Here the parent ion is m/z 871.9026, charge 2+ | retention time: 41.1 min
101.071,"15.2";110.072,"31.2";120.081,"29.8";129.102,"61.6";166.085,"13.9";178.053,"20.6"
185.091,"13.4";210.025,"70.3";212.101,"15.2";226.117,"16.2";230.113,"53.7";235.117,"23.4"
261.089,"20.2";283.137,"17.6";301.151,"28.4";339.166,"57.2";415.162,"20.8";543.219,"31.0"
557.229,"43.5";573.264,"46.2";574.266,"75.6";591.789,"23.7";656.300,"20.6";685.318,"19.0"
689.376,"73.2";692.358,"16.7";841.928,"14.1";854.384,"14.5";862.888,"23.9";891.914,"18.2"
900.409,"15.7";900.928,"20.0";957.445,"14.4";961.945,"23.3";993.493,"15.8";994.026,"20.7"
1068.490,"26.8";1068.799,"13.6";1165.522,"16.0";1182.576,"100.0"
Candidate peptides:
1) QTAMEPQTTVVHNATD	highly likely, 90%
Modifications: none; Calculated mass: 1741.7941 Da; Precursor mass error: -2.0 ppm; Explained intensity: 38%; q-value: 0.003; Source protein: Calcium/calmodulin-dependent protein kinase type II subunit gamma (CAMK2G, Q13555); Location: 361-376; Species: Homo sapiens
Peak labels: 101.071 = a1 | 110.072 = Imm-H | 212.101 = b2-H2O | 230.113 = b2 | 283.137 = b3-H2O | 301.151 = b3 | 415.162 = b4-NH3 | 543.219 = b5-H2O | 557.229 = y5 | 591.789 = y11^2 | 656.300 = y6 | 862.888 = precursor-H2O^2 | 1068.490 = y10-NH3 | 1182.576 = y11

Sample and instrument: Taxonomy: Homo sapiens. Sample details: material: prefrontal cortex, sarkosyl-insoluble filament extract; clinical group: FTLD-TDP type C; extract: sarkosyl-insoluble, chymotrypsin digest; fraction: 1. Proteins were proteolysed with chymotrypsin. Spectra from Q Exactive Plus, fragmentation method HCD.